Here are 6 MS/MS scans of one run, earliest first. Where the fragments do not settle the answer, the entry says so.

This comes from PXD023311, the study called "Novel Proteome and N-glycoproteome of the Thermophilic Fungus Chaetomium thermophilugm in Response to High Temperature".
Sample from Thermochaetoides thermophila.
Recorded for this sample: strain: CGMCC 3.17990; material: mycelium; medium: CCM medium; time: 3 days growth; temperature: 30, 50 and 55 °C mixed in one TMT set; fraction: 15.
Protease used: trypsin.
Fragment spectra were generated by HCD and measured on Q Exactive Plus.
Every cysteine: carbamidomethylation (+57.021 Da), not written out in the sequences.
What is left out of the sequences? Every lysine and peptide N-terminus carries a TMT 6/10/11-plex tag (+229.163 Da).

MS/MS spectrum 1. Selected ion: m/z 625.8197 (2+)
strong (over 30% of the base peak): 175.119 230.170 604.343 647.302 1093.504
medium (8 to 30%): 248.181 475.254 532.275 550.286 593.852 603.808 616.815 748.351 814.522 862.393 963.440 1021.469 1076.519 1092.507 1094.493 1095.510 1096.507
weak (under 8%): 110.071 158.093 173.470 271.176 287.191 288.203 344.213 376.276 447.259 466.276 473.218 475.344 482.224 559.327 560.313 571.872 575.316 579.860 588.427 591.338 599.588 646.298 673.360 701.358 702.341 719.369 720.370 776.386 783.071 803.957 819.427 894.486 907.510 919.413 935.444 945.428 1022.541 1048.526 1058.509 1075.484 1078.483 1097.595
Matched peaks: y1 = 175.12 | y2 = 288.20 | y5 = 604.34 | y6 = 719.37 | y7 = 776.39 | b1 = 287.19 | b2 = 344.21 | b3 = 475.25 | b4 = 532.28 | b5 = 647.30 | b6 = 748.35 | b7 = 862.39 | b8 = 963.44 | b9 = 1076.52 | y1-NH3 = 158.09 | y2-NH3 = 271.18 | y6-H2O = 701.36 | y6-NH3 = 702.34 | b8-H2O = 945.43 | b9-H2O = 1058.51 | a3 = 447.26 | a8 = 935.44 | a9 = 1048.53 | prec-H2O++ = 616.82 | whole tag = 230.17
Assignment: GGMGN[Deamidated]TNTLR (confident)

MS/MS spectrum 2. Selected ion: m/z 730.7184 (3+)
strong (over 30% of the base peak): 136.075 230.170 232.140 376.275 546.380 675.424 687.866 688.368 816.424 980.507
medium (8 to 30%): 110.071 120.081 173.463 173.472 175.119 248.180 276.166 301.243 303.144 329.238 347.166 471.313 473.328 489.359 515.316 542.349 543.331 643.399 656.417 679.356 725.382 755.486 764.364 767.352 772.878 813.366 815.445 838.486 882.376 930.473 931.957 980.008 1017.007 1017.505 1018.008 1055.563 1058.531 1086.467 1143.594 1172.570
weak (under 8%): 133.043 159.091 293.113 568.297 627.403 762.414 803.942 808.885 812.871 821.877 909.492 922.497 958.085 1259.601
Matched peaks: y1 = 175.12 | y2 = 232.14 | y3 = 347.17 | y9 = 1055.56 | y11++ = 687.87 | b1 = 329.24 | b2 = 515.32 | b4 = 816.42 | b6++ = 568.30 | b12++ = 922.50 | b13++ = 980.01 | y11-NH3++ = 679.36 | a1 = 301.24 | imm(H) = 110.07 | imm(F) = 120.08 | imm(Y) = 136.08 | imm(W) = 159.09 | whole tag = 230.17 | y11++ isotope = 688.37 | b13++ isotope = 980.51
Assignment: VWWDYRPLFLTHN[Deamidated]GR (confident)

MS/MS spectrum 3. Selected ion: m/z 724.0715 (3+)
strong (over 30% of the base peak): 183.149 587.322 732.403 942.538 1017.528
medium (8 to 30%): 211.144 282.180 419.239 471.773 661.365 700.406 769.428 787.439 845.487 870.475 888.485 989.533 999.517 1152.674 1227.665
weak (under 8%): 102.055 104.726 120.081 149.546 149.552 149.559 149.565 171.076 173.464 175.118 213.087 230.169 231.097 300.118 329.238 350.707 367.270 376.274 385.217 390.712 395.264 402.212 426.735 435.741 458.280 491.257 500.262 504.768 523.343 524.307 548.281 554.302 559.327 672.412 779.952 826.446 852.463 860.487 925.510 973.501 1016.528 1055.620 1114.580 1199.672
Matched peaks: y1 = 175.12 | y3 = 419.24 | y4 = 548.28 | y5 = 661.37 | y6 = 732.40 | y7 = 845.49 | y8 = 942.54 | y8++ = 471.77 | y9 = 1055.62 | y10 = 1152.67 | b1 = 329.24 | b2 = 458.28 | b3 = 587.32 | b4 = 700.41 | b5 = 787.44 | b6 = 888.49 | b7 = 1017.53 | b8 = 1114.58 | b9 = 1227.67 | y3-NH3 = 402.21 | y8-NH3 = 925.51 | b5-H2O = 769.43 | b6-H2O = 870.48 | b7-H2O = 999.52 | a3 = 559.33 | a4 = 672.41 | a6 = 860.49 | a7 = 989.53 | a9 = 1199.67 | internal PI-CO = 183.15 | internal PI = 211.14 | internal TE-H2O = 213.09 | internal TE = 231.10 | internal PLA = 282.18 | internal IPLA = 395.26 | internal PLALE = 524.31 | imm(E) = 102.06 | imm(F) = 120.08 | whole tag = 230.17
Assignment: VEEISTEPIPLALEPFR as its M+1 isotope (confident)

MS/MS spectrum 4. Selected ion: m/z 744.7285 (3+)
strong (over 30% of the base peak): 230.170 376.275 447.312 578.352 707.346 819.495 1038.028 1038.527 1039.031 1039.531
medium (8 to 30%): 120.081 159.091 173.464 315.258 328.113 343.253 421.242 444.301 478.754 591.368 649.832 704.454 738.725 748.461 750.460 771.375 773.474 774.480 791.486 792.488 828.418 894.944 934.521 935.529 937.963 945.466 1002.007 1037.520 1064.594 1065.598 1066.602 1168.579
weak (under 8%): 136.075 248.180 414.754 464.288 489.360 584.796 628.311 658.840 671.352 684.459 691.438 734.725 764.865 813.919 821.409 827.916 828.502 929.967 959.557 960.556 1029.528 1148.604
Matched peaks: y1 = 376.28 | y2 = 447.31 | y3 = 578.35 | y4 = 691.44 | y5 = 748.46 | y6 = 819.50 | y7 = 934.52 | y9 = 1168.58 | y9++ = 584.80 | y10++ = 628.31 | y12++ = 764.87 | y13++ = 821.41 | y14++ = 894.94 | y15++ = 945.47 | b1 = 343.25 | b2 = 444.30 | b3 = 591.37 | b4 = 704.45 | b5 = 791.49 | b7 = 1064.59 | b5-H2O = 773.47 | b6-H2O = 959.56 | a1 = 315.26 | prec-H2O+++ = 738.73 | imm(F) = 120.08 | imm(W) = 159.09 | whole tag = 230.17 | y7 isotope = 935.53
Assignment: ITFLSWSPDDAGIMAK and a sodium ion in place of a proton (+21.982 Da), position not fixed by the fragments (fairly confident)

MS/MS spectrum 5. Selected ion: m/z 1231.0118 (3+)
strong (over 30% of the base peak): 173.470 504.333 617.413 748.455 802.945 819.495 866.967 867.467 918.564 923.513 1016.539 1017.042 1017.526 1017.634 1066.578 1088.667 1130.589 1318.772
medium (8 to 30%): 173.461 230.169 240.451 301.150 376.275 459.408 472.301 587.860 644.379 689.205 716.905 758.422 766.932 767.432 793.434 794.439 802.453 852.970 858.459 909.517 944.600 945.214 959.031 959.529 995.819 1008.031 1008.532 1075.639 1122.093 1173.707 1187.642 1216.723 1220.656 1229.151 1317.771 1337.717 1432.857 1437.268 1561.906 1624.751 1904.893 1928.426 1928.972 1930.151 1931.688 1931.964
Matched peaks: y1 = 376.28 | y2 = 504.33 | y3 = 617.41 | y4 = 748.46 | y5 = 819.50 | y6 = 918.56 | y7 = 1017.63 | y8 = 1088.67 | y9 = 1216.72 | y10 = 1317.77 | b4 = 944.60 | b5 = 1075.64 | b6++ = 587.86 | b9++ = 716.91 | b10++ = 767.43 | b11++ = 802.95 | b12++ = 867.47 | b14++ = 959.53 | b15++ = 1017.04 | b16++ = 1066.58 | b18++ = 1187.64 | b21++ = 1337.72 | b10-H2O++ = 758.42 | b11-NH3++ = 794.44 | b12-H2O++ = 858.46 | b15-H2O++ = 1008.03 | b15-NH3++ = 1008.53 | b17-H2O++ = 1122.09 | b19-H2O++ = 1229.15 | internal VNS = 301.15 | y10 isotope = 1318.77
Assignment: KIN[Deamidated]EMVNSGTAEIADVEITQAVVAMLQK (tentative); alternatively KINEMVN[Deamidated]SGTAEIADVEITQAVVAMLQK (doubtful)

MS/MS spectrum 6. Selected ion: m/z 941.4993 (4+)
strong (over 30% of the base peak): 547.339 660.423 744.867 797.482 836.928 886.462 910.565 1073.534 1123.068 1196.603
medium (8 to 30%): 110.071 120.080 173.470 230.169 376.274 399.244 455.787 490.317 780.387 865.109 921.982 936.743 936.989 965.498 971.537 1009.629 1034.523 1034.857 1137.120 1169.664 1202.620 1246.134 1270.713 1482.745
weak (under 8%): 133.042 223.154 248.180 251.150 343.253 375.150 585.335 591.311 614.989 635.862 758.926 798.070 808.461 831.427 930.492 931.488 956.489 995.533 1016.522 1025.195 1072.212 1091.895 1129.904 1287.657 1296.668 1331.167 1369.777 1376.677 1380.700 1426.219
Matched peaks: y1 = 376.27 | y2 = 490.32 | y3 = 547.34 | y4 = 660.42 | y5 = 797.48 | y5++ = 399.24 | y6 = 910.57 | y6++ = 455.79 | y7 = 1009.63 | y8 = 1169.66 | y8++ = 585.34 | y9 = 1270.71 | y9++ = 635.86 | y10 = 1369.78 | y11++ = 758.93 | y12++ = 808.46 | y16++ = 995.53 | y19++ = 1137.12 | b1 = 343.25 | b7 = 971.54 | b11++ = 744.87 | b12++ = 780.39 | b13++ = 836.93 | b14++ = 886.46 | b15++ = 921.98 | b16++ = 965.50 | b18++ = 1073.53 | b19++ = 1123.07 | b20++ = 1196.60 | b21++ = 1246.13 | b22++ = 1296.67 | b23++ = 1376.68 | b24++ = 1426.22 | b25++ = 1482.75 | b26+++ = 1034.52 | b27+++ = 1072.21 | b16-H2O++ = 956.49 | b22-H2O++ = 1287.66 | prec-NH3++++ = 936.74 | internal LH-CO = 223.15 | internal LH = 251.15 | internal ASTD = 375.15 | imm(H) = 110.07 | imm(F) = 120.08 | imm(C(cam)) = 133.04 | whole tag = 230.17 | prec-NH3++++ isotope = 936.99 | b26+++ isotope = 1034.86
Assignment: IQSQAVDRDMDALVASTDVFVTCVLHIGNK as its M+2 isotope (confident)